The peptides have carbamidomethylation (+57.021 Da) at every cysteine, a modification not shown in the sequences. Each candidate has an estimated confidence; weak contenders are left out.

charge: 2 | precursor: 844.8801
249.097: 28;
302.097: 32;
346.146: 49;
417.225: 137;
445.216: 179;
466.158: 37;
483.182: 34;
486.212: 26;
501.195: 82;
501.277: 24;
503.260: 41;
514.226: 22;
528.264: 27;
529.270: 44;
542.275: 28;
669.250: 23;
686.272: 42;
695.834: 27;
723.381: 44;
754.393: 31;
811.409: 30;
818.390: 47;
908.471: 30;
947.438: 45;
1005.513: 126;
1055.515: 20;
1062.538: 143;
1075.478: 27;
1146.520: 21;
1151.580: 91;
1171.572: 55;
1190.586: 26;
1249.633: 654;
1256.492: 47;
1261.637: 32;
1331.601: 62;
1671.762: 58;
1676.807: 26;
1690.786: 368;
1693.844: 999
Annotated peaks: 818.390 y7 | 947.438 y8 | 1075.478 y9 | 1146.520 y10 | 1331.601 y12 | 486.212 b4
Putative peptide: DLEQGAQEDQVAEEK
Probability correct: 0.90
Not ruled out: none in contention
Precursor mass error: -4.8 ppm | Share of listed intensity explained: 6% | Species: Homo sapiens | Measured neutral mass: 1687.746 Da

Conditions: Organism: Homo sapiens. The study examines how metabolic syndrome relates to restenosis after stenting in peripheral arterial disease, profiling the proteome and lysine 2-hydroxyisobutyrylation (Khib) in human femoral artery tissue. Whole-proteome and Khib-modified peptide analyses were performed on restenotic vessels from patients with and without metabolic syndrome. The protein sample was treated with trypsin for digestion. Instrument | timsTOF Pro. The peak lists were processed by MaxQuant, which moves fragments of known charge to their 1+ m/z.